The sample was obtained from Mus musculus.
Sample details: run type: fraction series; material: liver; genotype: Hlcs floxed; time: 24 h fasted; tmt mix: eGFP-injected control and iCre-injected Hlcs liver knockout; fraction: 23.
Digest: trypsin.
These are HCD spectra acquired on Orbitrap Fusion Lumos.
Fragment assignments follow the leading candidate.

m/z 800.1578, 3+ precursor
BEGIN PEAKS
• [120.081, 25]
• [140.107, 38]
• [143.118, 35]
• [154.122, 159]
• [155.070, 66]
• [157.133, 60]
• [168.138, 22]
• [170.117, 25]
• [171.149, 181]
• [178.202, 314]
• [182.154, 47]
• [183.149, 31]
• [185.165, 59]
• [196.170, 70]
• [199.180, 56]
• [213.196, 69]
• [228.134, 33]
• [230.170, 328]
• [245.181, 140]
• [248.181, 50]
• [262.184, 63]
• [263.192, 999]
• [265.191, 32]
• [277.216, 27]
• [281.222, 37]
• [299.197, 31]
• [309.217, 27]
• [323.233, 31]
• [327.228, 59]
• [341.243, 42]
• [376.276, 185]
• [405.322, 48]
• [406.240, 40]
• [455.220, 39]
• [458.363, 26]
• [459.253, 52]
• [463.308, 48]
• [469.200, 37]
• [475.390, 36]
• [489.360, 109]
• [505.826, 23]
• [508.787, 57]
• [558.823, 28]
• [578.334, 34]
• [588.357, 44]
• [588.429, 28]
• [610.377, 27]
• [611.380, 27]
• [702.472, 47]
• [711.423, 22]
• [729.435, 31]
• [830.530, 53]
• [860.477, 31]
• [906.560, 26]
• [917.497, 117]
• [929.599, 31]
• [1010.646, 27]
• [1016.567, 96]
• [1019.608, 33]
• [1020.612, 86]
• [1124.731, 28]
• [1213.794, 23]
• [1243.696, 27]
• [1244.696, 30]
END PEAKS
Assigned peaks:
y1 376.28
y2 489.36
y2^2 245.18
y3 588.43
y4 702.47
y5 830.53
y6 929.60
b5 729.44
b6 860.48
b7 917.50
b8 1016.57
b11 1243.70
b4-H2O 610.38
b5-H2O 711.42
tag ion 230.17
b11 iso1 1244.70
Candidates:
* [TMT6plex]-SLPTTMGVVAGILVQNVLK[TMT6plex]: 99%
Mass error: +3.4 ppm
Share of listed intensity explained: 27%
Bonds covered: 11 of 18
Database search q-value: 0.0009
From protein: Ubiquitin-like modifier-activating enzyme 5 (Uba5, Q8VE47)
Observed mass: 2397.452 Da
Cleavage: one end was not made by the enzyme